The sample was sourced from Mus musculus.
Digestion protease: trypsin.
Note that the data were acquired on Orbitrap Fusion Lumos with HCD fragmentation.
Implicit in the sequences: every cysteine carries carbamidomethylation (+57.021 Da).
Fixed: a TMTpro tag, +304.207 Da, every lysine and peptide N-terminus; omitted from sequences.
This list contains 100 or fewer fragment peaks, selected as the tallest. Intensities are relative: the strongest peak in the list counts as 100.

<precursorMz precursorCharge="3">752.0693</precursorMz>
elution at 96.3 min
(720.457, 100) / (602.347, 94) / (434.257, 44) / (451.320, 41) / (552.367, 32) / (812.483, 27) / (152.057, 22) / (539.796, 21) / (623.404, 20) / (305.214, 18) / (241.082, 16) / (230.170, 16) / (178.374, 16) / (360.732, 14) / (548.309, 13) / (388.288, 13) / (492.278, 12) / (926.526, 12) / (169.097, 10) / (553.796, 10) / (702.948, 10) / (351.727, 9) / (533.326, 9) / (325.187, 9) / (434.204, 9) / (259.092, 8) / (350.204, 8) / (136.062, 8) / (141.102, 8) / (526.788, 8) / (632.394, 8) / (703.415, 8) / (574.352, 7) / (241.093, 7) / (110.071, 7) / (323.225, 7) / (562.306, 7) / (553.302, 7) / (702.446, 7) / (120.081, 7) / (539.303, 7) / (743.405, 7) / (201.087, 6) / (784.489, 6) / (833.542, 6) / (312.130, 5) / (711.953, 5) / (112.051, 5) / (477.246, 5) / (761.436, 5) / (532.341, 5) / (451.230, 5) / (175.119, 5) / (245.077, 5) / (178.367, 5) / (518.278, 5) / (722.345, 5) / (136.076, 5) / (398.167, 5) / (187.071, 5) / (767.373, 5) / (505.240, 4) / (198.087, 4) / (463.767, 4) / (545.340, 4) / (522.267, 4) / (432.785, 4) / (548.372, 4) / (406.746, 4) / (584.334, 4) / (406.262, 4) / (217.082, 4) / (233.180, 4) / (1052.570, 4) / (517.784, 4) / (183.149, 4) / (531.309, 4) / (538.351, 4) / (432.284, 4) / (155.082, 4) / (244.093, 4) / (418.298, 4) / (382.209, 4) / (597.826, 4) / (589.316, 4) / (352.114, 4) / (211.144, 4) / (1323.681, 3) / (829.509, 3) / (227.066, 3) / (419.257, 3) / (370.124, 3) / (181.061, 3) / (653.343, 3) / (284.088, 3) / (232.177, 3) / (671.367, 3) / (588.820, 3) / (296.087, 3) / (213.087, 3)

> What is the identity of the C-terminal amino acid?
K = lysine.

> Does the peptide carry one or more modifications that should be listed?
Yes, this peptide carries phosphorylation on S8.

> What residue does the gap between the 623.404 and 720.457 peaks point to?
Subtraction gives 97.053, which matches the residue mass of proline (P) (97.053).

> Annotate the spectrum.
451.320 (y1 +K), 552.367 (y2 +T), 623.404 (y3 +A), 720.457 (y4 +P), 360.732 (y4²⁺), 833.542 (y5 +L), 434.257 (b1 +E), 531.309 (b2 +P), 602.347 (b3 +A), 812.483 (b5 +PL), 926.526 (b6 +N), 702.446 (y4-H2O), 351.727 (y4-H2O²⁺), 584.334 (b3-H2O), 1052.570 (b8-H3PO4), 1323.681 (b11-H3PO4), 406.262 (a1), 574.352 (a3), 784.489 (a5), 141.102 (PA-CO internal), 169.097 (PA internal), 183.149 (PL-CO internal), 201.087 (AE internal), 211.144 (PL internal), 325.187 (PLN internal), 382.209 (PLNG internal), 305.214 (whole tag)

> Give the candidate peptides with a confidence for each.
EPAPLNGS[Phospho]AAELPATK
Estimated confidence: almost certain
Runners-up: n/a

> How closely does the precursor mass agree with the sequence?
Against the calculated m/z of 752.0707, the error is -1.9 ppm.